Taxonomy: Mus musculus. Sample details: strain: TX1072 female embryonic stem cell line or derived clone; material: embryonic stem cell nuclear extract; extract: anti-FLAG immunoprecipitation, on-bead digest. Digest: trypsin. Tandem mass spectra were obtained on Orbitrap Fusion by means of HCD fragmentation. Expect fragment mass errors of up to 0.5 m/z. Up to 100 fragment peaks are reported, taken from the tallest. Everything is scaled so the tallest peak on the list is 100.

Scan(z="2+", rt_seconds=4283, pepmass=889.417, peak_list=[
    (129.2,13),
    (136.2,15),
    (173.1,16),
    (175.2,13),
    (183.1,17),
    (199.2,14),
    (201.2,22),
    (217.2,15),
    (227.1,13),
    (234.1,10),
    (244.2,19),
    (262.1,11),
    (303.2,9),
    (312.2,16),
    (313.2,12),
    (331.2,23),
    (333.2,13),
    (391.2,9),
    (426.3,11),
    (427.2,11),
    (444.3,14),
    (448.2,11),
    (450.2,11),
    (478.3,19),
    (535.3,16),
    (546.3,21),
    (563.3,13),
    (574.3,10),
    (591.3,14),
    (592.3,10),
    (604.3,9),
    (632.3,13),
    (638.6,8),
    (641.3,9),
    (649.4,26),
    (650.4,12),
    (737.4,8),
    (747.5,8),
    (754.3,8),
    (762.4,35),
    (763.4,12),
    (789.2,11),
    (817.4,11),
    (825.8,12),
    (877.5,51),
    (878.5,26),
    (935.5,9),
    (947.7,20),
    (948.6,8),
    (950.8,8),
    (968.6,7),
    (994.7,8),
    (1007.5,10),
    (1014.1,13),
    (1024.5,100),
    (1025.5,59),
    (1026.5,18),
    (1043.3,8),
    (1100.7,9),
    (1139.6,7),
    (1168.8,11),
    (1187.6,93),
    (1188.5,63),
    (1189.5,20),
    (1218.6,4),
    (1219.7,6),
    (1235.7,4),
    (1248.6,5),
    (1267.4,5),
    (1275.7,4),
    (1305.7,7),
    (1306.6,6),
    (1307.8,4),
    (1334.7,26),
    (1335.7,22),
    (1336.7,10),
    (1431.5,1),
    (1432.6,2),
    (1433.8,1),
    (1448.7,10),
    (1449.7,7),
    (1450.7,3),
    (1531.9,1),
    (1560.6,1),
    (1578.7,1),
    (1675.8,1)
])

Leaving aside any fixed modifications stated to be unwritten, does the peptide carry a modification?
No.

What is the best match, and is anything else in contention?
ISENFYFDLNSDSVK
Reliability: 0.99

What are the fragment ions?
333.2 = y3, 448.2 = y4, 535.3 = y5, 649.4 = y6, 762.4 = y7, 877.5 = y8, 1024.5 = y9, 1187.6 = y10, 1334.7 = y11, 1448.7 = y12, 201.2 = b2, 444.3 = b4, 591.3 = b5, 754.3 = b6, 129.2 = y1-H2O, 632.3 = y6-NH3, 1007.5 = y9-NH3, 183.1 = b2-H2O, 312.2 = b3-H2O, 426.3 = b4-H2O, 574.3 = b5-NH3, 737.4 = b6-NH3, 173.1 = a2, 563.3 = a5, 136.2 = Y immonium, 650.4 = y6 M+1, 763.4 = y7 M+1, 878.5 = y8 M+1, 1025.5 = y9 M+1, 1188.5 = y10 M+1, 1335.7 = y11 M+1, 1449.7 = y12 M+1

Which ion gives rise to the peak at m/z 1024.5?
m/z 1024.5 is labelled y9, which refers to the last 9 residues (FDLNSDSVK), charge 1+.

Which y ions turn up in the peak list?
y3, y4, y5, y6, y7, y8, y9, y10, y11 and y12.

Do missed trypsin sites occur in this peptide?
None were missed.